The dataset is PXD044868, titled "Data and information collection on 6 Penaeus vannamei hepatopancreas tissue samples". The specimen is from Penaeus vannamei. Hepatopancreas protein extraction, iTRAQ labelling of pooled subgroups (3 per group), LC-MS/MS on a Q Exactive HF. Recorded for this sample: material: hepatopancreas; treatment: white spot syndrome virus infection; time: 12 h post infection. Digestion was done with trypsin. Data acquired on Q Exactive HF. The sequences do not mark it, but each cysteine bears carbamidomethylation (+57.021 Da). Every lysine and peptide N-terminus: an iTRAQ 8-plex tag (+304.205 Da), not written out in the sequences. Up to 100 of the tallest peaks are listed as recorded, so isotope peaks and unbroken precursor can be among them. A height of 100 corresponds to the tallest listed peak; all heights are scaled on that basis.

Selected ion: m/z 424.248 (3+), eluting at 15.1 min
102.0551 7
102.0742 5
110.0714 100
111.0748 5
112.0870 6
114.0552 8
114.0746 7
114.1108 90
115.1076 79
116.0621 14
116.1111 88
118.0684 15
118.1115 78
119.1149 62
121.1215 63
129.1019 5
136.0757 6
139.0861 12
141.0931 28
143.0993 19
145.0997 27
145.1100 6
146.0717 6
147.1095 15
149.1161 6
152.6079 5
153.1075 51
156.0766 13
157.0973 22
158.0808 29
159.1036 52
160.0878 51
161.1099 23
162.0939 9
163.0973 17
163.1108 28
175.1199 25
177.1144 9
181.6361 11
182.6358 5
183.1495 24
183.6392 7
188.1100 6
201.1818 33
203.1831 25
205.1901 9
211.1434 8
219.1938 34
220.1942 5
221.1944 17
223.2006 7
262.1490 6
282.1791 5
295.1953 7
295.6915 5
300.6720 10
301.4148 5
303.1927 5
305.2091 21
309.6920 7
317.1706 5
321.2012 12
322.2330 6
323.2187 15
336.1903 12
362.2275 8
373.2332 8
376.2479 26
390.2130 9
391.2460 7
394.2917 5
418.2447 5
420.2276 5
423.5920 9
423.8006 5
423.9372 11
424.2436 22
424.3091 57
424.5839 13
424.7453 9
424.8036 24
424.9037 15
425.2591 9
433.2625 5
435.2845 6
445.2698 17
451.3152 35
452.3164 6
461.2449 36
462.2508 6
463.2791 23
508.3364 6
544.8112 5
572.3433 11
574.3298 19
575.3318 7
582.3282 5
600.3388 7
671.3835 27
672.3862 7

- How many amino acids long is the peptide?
  10 amino acid residues.

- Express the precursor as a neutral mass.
  1269.722 Da = 3 × (m/z − 1.00728).

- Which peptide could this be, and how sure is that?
  1. ASHPLAAGSR (0.90)

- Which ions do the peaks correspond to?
  y1 +R at 175.1199 | y2 +S at 262.1490 | y3(2+) +G at 160.0878 | y4 +A at 390.2130 | y5 +A at 461.2449 | y6 +L at 574.3298 | y7 +P at 671.3835 | y7(2+) at 336.1903 | b1 +A at 376.2479 | b2 +S at 463.2791 | b3 +H at 600.3388 | b3(2+) at 300.6720 | b2-H2O at 445.2698 | b3-H2O at 582.3282 | a2 at 435.2845 | a3 at 572.3433 | prec-H2O(3+) at 418.2447 | prec(3+) at 424.2436 | PLA internal at 282.1791 | Imm-H at 110.0714 | Imm-R-NH3 at 112.0870 | cleaved tag at 305.2091 | reporter at 114.1108 | reporter at 115.1076 | reporter at 116.1111 | reporter at 118.1115 | reporter at 119.1149 | reporter at 121.1215 | Imm-H M+1 at 111.0748 | y5 M+1 at 462.2508 | y6 M+1 at 575.3318 | y7 M+1 at 672.3862